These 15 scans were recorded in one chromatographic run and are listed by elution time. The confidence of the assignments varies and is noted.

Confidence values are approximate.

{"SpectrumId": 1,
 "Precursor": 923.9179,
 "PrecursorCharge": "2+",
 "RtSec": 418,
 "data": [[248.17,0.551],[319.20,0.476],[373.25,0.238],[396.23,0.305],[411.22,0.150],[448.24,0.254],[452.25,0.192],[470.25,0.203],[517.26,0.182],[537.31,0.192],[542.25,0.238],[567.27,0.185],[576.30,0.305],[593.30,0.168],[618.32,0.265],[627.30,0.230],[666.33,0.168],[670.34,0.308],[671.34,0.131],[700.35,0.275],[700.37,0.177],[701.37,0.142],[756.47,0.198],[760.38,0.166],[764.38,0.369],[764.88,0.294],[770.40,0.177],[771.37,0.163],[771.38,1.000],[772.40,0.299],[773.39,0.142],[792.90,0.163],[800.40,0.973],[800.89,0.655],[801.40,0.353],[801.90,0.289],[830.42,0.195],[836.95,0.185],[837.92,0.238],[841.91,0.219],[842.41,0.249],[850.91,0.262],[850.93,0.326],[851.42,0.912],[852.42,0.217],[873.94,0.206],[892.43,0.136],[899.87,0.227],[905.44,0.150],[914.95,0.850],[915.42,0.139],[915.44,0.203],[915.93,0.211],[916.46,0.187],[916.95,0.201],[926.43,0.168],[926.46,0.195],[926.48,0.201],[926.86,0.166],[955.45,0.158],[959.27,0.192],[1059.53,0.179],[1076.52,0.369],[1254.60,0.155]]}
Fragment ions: y2+ (248.17), y3+ (319.20), y4+ (448.24), b4-H2O+ (452.25), b4+ (470.25), y5+ (576.30), b6+ (670.34), b6+ 13C (671.34), y7+ (764.38), b7+ (771.38), b7+ 13C (772.40), b15++ (800.40), b16++ (850.93), y8+ (892.43), p-H2O++ (914.95), b9+ (955.45), y10-NH3+ (1059.53), y10+ (1076.52), b12-NH3+ (1254.60)
Interpretation: KPEN(deam)AETPSQTSQEATQ, 0.95
PTMs: deamidation on N4; Cleavages seen: 10 of 16; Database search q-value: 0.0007; Protein match: Sterol 24-C-methyltransferase ERG6 (ERG6, P25087)

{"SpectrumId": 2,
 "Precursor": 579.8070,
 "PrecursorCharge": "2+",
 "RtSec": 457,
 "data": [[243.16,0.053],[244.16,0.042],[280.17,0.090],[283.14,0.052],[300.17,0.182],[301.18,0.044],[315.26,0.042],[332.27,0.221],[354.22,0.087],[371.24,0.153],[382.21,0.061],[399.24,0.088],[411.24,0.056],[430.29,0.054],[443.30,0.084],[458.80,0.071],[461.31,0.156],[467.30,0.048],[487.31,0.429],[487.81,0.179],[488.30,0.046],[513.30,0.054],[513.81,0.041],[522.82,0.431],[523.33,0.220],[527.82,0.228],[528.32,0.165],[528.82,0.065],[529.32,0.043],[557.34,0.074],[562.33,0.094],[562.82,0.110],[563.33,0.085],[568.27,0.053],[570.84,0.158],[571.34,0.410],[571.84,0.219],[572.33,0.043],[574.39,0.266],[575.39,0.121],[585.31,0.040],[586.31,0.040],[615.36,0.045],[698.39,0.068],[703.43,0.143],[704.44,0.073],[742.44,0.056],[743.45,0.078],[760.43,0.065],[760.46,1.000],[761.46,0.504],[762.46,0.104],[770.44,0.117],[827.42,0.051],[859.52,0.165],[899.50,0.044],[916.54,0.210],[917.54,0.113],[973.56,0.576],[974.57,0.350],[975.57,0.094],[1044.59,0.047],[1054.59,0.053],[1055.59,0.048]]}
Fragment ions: b3+ (243.16), b4-NH3+ (283.14), b4+ (300.17), y2-NH3+ (315.26), y2+ (332.27), a5+ (371.24), b5-NH3+ (382.21), b5+ (399.24), y7++ (430.29), y3-H2O+ (443.30), y8++ (458.80), y3+ (461.31), y9++ (487.31), y10++ (522.82), b7-NH3+ (568.27), p-H2O++ (570.84), y4+ (574.39), y4+ 13C (575.39), b7+ (585.31), b8+ (698.39), y5+ (703.43), y5+ 13C (704.44), y6-H2O+ (742.44), y6-NH3+ (743.45), y6+ (760.46), y6+ 13C (761.46), b9+ (827.42), y7+ (859.52), y8-NH3+ (899.50), y8+ (916.54), y8+ 13C (917.54), y9+ (973.56), y9+ 13C (974.57), y10+ (1044.59)
Interpretation: NAGGVGELEK(cam)K, 0.70

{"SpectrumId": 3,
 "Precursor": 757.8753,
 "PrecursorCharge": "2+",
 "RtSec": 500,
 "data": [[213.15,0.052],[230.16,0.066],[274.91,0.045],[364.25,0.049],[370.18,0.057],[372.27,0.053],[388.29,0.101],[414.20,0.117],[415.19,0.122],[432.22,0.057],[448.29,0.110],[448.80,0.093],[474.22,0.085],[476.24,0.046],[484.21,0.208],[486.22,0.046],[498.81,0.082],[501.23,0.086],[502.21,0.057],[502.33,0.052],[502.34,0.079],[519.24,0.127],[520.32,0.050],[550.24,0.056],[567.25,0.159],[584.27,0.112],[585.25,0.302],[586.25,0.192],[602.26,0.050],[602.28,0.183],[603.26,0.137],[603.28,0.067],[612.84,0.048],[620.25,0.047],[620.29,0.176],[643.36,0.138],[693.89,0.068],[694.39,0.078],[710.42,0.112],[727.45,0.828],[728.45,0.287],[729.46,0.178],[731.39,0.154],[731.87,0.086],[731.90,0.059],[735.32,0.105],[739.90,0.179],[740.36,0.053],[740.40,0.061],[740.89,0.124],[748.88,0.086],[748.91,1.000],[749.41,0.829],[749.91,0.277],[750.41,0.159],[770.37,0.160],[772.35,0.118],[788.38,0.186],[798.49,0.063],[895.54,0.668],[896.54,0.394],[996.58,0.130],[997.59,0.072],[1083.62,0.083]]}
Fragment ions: b2-NH3+ (213.15), b2+ (230.16), y3-H2O+ (370.18), y3+ (388.29), b4-H2O+ (414.20), b4-NH3+ (415.19), b4+ (432.22), y8++ (448.29), y9++ (498.81), b5-H2O+ (501.23), b5+ (519.24), b5+ 13C (520.32), b6-H2O+ (602.28), b6+ (620.29), y12++ (643.36), y13++ (693.89), y6-NH3+ (710.42), y6+ (727.45), y6+ 13C (728.45), p-H2O++ (748.91), b8-H2O+ (770.37), b8+ (788.38), y7+ (798.49), y8+ (895.54), y8+ 13C (896.54), y9+ (996.58), y9+ 13C (997.59), y10+ (1083.62)
Interpretation: QTSN(deam)STPAPQNQIK, 0.95
PTMs: deamidation on N4; Cleavages seen: 8 of 13; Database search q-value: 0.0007; Protein match: Vesicle-associated membrane protein-associated protein SCS2 (SCS2, P40075)

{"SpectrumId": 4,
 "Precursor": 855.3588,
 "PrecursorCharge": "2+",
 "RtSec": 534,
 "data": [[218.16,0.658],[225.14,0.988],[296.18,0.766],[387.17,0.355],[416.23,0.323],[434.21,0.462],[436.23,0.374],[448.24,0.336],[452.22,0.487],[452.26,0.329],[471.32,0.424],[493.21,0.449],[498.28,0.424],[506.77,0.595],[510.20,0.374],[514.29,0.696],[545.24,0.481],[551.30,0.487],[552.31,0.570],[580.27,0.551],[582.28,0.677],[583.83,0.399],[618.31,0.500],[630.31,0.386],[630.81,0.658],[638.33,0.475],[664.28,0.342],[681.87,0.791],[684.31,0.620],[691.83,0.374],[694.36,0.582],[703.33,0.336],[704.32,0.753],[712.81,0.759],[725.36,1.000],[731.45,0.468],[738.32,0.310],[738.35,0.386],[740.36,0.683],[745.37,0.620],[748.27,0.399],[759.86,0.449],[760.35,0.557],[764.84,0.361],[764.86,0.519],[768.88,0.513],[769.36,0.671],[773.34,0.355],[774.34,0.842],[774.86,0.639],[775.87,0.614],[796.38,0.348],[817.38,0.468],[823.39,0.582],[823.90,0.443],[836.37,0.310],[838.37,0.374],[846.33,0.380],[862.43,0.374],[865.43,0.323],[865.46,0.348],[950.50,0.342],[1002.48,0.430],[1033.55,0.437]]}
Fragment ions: y2+ (218.16), b2+ (225.14), b3+ (296.18), y4+ (452.22), b6+ (551.30), y5+ (580.27), b7+ (638.33), b8+ (725.36), y7+ (838.37), p-H2O++ (846.33)
Interpretation: HSAPGTSSFEEQM(ox)SAQ, 0.99
PTMs: oxidation on M13; Cleavages seen: 9 of 15; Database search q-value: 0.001; Protein match: Coatomer subunit alpha (COP1, P53622)

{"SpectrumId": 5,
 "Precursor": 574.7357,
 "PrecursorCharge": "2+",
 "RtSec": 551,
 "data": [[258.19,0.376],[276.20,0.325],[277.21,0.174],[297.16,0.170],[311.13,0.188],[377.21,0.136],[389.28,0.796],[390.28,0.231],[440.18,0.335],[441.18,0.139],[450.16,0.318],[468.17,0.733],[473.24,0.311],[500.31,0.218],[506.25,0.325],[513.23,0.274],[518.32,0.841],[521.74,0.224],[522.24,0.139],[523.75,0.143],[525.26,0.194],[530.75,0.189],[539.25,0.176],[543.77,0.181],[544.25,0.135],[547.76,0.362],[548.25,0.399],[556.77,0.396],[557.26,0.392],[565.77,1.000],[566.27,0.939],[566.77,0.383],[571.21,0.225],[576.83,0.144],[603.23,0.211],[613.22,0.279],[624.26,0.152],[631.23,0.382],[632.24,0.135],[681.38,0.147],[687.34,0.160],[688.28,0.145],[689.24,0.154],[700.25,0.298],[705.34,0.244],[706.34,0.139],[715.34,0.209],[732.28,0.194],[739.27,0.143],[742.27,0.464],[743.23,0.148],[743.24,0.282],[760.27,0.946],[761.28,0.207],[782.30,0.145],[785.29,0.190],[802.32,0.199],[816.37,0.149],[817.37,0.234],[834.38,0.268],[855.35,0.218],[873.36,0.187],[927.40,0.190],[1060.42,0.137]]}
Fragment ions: y2+ (276.20), b3-H2O+ (297.16), y3+ (389.28), y3+ 13C (390.28), b4-H2O+ (450.16), b4+ (468.17), y4-H2O+ (500.31), y4+ (518.32), y8++ (539.25), p-H2O++ (565.77), a5+ (603.23), b5-H2O+ (613.22), b5+ (631.23), b5+ 13C (632.24), y5+ (681.38), a6+ (732.28), b6-H2O+ (742.27), b6+ (760.27), b6+ 13C (761.28), y6-H2O+ (816.37), y6-NH3+ (817.37), y6+ (834.38), b7-H2O+ (855.35), b7+ (873.36), y8-NH3+ (1060.42)
Interpretation: ADQEYEIEK with an aluminium ion in place of three protons (+23.958 Da); the site is not settled, 0.90
Protein match: V-type proton ATPase subunit E (VMA4, P22203)

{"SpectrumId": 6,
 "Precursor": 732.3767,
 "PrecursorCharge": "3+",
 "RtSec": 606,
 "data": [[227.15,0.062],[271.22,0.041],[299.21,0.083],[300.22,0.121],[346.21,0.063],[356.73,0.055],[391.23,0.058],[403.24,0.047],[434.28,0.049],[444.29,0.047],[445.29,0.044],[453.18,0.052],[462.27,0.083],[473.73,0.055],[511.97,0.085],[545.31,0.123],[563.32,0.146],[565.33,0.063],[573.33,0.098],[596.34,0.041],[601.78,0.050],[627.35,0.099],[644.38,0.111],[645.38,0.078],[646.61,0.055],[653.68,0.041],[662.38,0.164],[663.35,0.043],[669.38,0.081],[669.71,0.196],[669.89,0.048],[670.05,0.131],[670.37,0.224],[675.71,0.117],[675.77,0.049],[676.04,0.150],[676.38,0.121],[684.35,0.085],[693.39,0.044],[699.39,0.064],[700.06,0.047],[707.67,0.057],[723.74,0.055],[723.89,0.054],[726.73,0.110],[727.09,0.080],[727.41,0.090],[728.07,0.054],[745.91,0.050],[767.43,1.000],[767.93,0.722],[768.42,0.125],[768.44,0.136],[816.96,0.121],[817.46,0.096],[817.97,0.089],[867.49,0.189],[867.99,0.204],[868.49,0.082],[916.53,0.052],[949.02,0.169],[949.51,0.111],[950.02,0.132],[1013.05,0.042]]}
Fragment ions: a3+ (271.22), b3+ (299.21), b4+ (462.27), b5-H2O+ or y15+++ (545.31), b5+ (563.32), y5+ (573.33), b6-H2O+ (644.38), b6+ (662.38), b6+ 13C (663.35), y12++ (669.38), y18+++ (676.04), p-H2O+++ (726.73), y14++ (767.43), y15++ (816.96), y16++ or b16-H2O++ (867.49), y17++ (949.02), y18++ (1013.05)
Interpretation: VAQYTVPVGK(cam)AANEHETAPR, 0.35

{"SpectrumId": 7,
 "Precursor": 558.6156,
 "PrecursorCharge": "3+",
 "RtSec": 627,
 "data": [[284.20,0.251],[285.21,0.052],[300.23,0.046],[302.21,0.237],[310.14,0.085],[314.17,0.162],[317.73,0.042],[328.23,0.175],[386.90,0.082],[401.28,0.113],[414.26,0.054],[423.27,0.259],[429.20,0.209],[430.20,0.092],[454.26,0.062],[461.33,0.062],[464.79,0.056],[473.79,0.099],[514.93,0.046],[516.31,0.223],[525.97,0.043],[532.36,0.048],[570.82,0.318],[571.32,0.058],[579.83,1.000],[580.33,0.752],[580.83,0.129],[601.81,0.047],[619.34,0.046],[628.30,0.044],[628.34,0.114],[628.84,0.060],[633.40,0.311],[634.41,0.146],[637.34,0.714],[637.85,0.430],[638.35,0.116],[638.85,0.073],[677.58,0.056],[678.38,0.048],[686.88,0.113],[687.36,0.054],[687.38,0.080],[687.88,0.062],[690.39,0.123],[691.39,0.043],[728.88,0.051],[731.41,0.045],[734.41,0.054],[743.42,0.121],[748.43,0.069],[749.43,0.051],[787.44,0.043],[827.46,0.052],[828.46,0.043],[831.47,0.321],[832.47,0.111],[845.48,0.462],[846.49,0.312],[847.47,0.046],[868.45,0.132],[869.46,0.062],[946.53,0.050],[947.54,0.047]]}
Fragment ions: b3-H2O+ (284.20), b3+ (302.21), y10+++ (386.90), b4+ (401.28), y7++ (423.27), y3+ (461.33), y8++ (473.79), b5+ (516.31), y4+ (532.36), y10-H2O++ (570.82), y10++ (579.83), y11-H2O++ (628.34), y5+ (633.40), y5+ 13C (634.41), y11++ (637.34), y12++ (686.88), y6-NH3+ (731.41), y13++ (743.42), y6+ (748.43), y7-H2O+ (827.46), y7+ (845.48), y7+ 13C (846.49), y8+ (946.53)
Interpretation: TSLVDPDTPDTAK(cam)TR, 0.70

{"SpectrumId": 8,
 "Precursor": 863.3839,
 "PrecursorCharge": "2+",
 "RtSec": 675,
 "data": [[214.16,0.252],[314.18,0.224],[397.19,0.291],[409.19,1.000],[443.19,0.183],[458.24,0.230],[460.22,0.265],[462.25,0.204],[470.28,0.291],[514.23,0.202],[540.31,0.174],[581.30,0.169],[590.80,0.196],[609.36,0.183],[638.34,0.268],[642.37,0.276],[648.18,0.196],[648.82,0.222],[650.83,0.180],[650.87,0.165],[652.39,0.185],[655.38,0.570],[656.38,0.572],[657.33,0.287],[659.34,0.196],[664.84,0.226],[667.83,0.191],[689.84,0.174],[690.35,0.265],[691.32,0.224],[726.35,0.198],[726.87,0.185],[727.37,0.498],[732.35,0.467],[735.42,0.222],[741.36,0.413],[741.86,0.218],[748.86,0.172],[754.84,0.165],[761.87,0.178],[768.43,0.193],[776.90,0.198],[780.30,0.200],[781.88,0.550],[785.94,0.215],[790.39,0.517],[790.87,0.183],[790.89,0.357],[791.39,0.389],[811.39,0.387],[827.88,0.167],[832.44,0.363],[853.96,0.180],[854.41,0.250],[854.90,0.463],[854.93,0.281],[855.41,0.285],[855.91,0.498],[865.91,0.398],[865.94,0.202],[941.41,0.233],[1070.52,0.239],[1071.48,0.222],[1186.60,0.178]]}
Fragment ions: b2+ (214.16), y3+ (314.18), b4+ (458.24), y5+ (470.28), y6-NH3+ (581.30), y7+ (727.37), b7-NH3+ (768.43), p-H2O++ (854.41), y9+ (941.41)
Interpretation: NVEDAQQDVEQGVGHT, 0.65

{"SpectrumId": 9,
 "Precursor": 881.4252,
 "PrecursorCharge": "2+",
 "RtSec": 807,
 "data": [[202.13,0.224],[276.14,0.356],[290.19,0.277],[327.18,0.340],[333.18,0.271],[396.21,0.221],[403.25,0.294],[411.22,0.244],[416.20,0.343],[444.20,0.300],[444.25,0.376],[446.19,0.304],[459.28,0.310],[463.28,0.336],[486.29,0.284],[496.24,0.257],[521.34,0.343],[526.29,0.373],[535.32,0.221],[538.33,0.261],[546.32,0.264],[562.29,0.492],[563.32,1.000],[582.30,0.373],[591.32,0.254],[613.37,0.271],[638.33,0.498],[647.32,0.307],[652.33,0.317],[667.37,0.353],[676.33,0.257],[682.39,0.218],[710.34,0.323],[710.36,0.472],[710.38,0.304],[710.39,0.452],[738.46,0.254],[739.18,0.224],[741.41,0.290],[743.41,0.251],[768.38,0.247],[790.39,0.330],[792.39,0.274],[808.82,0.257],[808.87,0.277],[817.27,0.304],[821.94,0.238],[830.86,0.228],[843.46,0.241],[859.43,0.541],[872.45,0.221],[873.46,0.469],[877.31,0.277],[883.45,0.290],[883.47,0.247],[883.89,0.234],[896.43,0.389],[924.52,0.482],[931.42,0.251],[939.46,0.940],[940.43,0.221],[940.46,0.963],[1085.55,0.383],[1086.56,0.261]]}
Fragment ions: y2+ (290.19), b3-H2O+ (444.25), a4+ (535.32), b4-NH3+ (546.32), b4+ (563.32), y4+ (582.30), a5+ (682.39), y6+ or b5+ (710.34), y12++ (743.41), p-H2O++ (872.45), b7+ (924.52), y8+ (939.46), y8+ 13C (940.43)
Interpretation: FEK(cam)TFITQGAYEDR, 0.75

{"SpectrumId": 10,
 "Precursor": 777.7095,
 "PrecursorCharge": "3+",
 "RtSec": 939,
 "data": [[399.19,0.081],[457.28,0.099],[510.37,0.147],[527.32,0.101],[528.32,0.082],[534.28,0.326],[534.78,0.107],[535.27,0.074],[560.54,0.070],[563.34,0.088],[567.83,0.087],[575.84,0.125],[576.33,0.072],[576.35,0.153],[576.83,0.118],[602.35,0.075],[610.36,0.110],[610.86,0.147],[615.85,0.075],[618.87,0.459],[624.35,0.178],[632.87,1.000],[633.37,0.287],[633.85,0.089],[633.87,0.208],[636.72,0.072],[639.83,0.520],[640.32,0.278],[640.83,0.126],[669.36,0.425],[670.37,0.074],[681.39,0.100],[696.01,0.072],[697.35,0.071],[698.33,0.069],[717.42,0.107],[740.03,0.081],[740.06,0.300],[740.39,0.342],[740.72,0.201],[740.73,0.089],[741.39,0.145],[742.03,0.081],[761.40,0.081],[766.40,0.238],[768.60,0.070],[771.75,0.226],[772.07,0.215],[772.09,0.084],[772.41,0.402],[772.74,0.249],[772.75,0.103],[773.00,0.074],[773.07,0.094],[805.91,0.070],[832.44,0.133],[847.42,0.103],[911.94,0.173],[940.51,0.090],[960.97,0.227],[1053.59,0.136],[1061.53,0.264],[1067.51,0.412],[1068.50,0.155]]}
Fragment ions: y3+ (457.28), b5+ (510.37), b9++ or y13+++ (527.32), y9++ (534.28), b10++ (575.84), b11++ (632.87), y11++ (639.83), y5+ (669.36), y5+ 13C (670.37), b12++ (681.39), y19+++ (740.39), p-H2O+++ (772.07), y14++ (847.42), y16++ (960.97), b9+ (1053.59), y9+ (1067.51), y9+ 13C (1068.50)
Interpretation: IPTVVQDK(cm)NPNPADDPDFYK, 0.40

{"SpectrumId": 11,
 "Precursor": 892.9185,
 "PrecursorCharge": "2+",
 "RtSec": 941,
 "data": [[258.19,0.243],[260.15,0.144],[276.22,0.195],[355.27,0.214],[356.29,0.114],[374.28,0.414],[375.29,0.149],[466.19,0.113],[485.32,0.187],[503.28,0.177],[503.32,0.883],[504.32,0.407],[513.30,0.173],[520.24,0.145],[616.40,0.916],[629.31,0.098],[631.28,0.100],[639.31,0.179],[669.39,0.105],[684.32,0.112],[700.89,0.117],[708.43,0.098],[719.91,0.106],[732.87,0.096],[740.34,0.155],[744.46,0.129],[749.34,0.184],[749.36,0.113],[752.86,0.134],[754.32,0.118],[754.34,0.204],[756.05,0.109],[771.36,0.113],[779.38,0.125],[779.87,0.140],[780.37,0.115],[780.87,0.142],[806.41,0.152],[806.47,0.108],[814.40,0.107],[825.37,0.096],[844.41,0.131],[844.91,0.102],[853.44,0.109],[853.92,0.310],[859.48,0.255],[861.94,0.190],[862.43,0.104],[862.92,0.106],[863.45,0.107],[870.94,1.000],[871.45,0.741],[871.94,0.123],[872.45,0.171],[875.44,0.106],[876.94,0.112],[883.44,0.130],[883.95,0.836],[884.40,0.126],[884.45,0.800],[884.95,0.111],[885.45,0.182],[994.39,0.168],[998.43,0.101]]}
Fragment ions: y2-NH3+ (258.19), b3+ (355.27), y3+ (374.28), y3+ 13C (375.29), y4-H2O+ (485.32), y4+ (503.32), y5+ (616.40), y6+ (744.46), b6+ (754.34), y13++ (779.87), b7+ (825.37), y7+ (859.48), p-H2O++ (883.95)
Interpretation: LIQMEDATDQIEVQK and an aluminium ion in place of three protons (+23.958 Da), position not fixed by the fragments, 0.90
Protein match: V-type proton ATPase subunit a, vacuolar isoform (VPH1, P32563)

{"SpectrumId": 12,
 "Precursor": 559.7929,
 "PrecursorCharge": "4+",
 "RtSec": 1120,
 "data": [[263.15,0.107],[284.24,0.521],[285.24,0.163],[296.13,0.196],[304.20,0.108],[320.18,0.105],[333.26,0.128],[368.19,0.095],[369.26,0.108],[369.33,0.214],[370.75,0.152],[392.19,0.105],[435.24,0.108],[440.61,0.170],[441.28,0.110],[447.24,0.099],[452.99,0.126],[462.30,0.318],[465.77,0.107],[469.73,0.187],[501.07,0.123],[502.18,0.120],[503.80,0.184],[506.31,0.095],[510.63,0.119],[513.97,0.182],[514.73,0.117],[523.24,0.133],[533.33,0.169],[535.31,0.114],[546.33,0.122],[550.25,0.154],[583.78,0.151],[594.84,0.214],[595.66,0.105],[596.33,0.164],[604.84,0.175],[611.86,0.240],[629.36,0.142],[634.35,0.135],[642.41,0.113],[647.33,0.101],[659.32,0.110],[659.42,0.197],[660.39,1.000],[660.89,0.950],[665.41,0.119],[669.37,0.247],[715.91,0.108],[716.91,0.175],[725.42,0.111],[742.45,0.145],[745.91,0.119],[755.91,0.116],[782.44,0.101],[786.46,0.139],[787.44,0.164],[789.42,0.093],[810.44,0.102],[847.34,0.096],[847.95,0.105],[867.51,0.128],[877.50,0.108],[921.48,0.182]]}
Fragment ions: b3+ (284.24), y2+ (333.26), y3+ (462.30), y4+ (533.33), y11++ (611.86), b6+ (659.42), y12++ (660.39), y7+ (786.46), y14++ (789.42)
Interpretation: LGLIFDEEPAEHVGPVAEK(cm)K, 0.70 or LGLIFDEEPAEHVGPVAEKK(cm), 0.05
The doubt is over which residue is modified.

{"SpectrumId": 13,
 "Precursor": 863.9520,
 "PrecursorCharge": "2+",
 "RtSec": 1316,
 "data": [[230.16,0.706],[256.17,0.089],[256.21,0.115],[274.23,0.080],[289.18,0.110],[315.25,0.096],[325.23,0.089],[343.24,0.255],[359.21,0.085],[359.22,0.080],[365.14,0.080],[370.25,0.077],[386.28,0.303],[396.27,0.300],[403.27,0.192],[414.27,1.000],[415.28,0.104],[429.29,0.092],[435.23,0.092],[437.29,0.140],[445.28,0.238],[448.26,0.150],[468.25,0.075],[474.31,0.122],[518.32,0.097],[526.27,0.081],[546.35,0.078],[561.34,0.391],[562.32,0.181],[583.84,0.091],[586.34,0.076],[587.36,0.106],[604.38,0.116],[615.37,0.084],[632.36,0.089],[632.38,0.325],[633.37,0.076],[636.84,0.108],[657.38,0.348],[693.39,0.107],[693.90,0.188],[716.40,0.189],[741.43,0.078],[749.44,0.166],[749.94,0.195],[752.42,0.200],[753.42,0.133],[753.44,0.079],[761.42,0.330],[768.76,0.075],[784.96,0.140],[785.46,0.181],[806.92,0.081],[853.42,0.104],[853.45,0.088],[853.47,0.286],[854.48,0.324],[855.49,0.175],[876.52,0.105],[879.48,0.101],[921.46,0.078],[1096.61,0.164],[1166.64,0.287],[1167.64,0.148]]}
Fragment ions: b3+ (230.16), y2-H2O+ (256.21), y2+ (274.23), a4+ (315.25), b4-H2O+ (325.23), b4+ (343.24), a5+ (386.28), b5-H2O+ (396.27), b5+ (414.27), b5+ 13C (415.28), y3+ (437.29), b6+ (561.34), b6+ 13C (562.32), y9++ (583.84), a7+ (604.38), b7+ (632.38), b7+ 13C (633.37), y10++ (657.38), y12++ (749.44), y5+ (752.42), b8+ (761.42), y13++ (784.96), y6+ (853.47), p-H2O++ (854.48), y9+ (1166.64), y9+ 13C (1167.64)
Interpretation: SAALAFAEITEK(cm)YVR, 0.70

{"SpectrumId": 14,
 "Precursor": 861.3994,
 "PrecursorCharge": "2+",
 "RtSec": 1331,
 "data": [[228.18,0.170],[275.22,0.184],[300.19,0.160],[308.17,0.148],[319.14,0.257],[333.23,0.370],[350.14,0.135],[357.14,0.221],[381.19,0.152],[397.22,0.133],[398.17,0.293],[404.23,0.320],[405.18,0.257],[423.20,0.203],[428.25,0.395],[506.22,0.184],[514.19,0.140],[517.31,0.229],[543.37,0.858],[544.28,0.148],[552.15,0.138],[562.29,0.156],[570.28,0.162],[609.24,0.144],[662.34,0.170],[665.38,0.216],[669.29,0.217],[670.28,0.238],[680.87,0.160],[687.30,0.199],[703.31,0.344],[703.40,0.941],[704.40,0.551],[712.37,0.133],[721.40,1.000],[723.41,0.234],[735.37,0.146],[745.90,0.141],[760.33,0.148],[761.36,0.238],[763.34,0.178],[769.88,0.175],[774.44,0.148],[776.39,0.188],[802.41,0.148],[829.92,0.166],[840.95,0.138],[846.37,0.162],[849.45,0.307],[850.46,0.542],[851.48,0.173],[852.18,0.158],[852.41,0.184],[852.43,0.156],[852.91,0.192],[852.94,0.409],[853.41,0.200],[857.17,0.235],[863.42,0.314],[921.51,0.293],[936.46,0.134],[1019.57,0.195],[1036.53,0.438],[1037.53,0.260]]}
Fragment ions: b3+ (300.19), y3+ (404.23), b4+ (428.25), y4+ (517.31), b5-H2O+ (570.28), b6+ (703.40), b6+ 13C (704.40), y6+ (721.40), b7+ (760.33), y7+ (849.45), p-H2O++ (852.41), y9+ (1019.57)
Interpretation: LADQC(cam)DGLQGFLFTH, 0.99
PTMs: carbamidomethylation on C5; Cleavages seen: 8 of 14; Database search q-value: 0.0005; Protein match: Tubulin alpha-1 chain (TUB1, P09733)

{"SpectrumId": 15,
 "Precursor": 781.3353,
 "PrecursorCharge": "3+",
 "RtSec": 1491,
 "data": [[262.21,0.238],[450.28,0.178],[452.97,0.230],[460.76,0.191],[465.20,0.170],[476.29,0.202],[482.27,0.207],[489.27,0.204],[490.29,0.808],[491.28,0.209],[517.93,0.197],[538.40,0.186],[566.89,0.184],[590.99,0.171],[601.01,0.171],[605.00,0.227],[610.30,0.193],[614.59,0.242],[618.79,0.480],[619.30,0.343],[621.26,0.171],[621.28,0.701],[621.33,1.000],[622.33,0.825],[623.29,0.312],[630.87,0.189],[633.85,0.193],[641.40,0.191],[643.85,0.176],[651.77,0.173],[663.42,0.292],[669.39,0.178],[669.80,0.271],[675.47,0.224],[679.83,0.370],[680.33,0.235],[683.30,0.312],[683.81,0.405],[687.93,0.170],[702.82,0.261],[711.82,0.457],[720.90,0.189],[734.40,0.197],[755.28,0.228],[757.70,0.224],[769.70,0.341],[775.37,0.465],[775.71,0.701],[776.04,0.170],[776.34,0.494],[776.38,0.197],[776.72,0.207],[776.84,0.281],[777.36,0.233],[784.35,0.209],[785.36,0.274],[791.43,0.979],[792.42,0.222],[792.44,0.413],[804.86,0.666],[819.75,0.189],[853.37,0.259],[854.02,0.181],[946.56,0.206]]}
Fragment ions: y2+ (262.21), y8++ (460.76), y9++ (489.27), y4+ (490.29), y4+ 13C (491.28), b11++ (618.79), b6+ or y5+ (621.26), y12++ (679.83), b12++ (683.30), b13-H2O++ (702.82), b13++ (711.82), y6+ (734.40), p-H2O+++ (775.71), b14++ (776.34), b7+ (784.35), y7+ (791.43), y7+ 13C (792.42), b15++ (804.86), b8-H2O+ (853.37), y17++ (946.56)
Interpretation: YGDDGIYSIIDEGEGIMEVDK + an aluminium ion in place of three protons (+23.958 Da) (site open), 0.90
Protein match: Carboxypeptidase S (CPS1, P27614)

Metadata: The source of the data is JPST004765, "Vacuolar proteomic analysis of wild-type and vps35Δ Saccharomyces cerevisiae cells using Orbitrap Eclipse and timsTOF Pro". Organism: Saccharomyces cerevisiae. Label-free proteomics of vacuoles isolated from wild-type and vps35Δ (retromer-deficient) Saccharomyces cerevisiae BY4741 cells harvested at stationary phase. The aim is to identify retromer cargoes that accumulate on vacuoles when retromer fails and that promote vacuolar membrane curvature linked to lipid droplet degradation. The enzyme used for digestion was trypsin. Fragment masses are of low resolution, good to about 0.5 m/z.